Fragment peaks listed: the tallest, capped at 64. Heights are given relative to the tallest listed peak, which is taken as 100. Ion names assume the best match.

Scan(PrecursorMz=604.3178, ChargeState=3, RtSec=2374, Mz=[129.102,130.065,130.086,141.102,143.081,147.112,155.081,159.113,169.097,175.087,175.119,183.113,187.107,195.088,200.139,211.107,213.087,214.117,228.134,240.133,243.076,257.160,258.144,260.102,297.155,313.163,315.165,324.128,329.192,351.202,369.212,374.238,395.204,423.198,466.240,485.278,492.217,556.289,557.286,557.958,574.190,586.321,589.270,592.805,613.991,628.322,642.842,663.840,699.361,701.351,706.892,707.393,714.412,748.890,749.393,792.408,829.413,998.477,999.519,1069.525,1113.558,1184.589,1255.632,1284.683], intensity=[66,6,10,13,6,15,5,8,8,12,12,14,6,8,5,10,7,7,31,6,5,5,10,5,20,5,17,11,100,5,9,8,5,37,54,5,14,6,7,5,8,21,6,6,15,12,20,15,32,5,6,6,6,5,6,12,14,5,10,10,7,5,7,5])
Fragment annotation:
| m/z | ion |
|---|---|
| 175.119 | y1 +R |
| 329.192 | y3 +PG |
| 701.351 | y6 +EKD |
| 829.413 | y8 +GA |
| 999.519 | y10 +GL |
| 1113.558 | y11 +N |
| 557.286 | y11++ |
| 1184.589 | y12 +A |
| 592.805 | y12++ |
| 1255.632 | y13 +A |
| 628.322 | y13++ |
| 663.840 | y14++ +A |
| 699.361 | y15++ +A |
| 748.890 | y16++ +V |
| 792.408 | y17++ +S |
| 228.134 | b2 +LN |
| 315.165 | b3 +S |
| 211.107 | b2-NH3 |
| 297.155 | b3-H2O |
| 200.139 | a2 |
| 143.081 | internal AA |
| 155.081 | internal PG |
| 159.113 | internal SV-CO |
| 169.097 | internal SV-H2O |
| 187.107 | internal SV |
| 213.087 | internal DP |
| 214.117 | internal AAA |
| 240.133 | internal EK-H2O |
| 258.144 | internal EK |
| 749.393 | y16++ isotope |
Candidates, best first:
* LNSVAAAANGLGAEKDPGR: 0.99
Modifications: none
Share of listed intensity explained: 48%
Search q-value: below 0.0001
From protein: Zinc finger protein 703 (ZNF703, Q9H7S9)
Organism: Homo sapiens
Measured neutral mass: 1809.932 Da

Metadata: Sample source (organism): Homo sapiens. Experimental condition: strain: HEK293; material: cell lysate; extract: GFP-Trap affinity pull-down. Proteins were subjected to digestion with trypsin. Note that the data were acquired on Q Exactive HF-X with HCD fragmentation.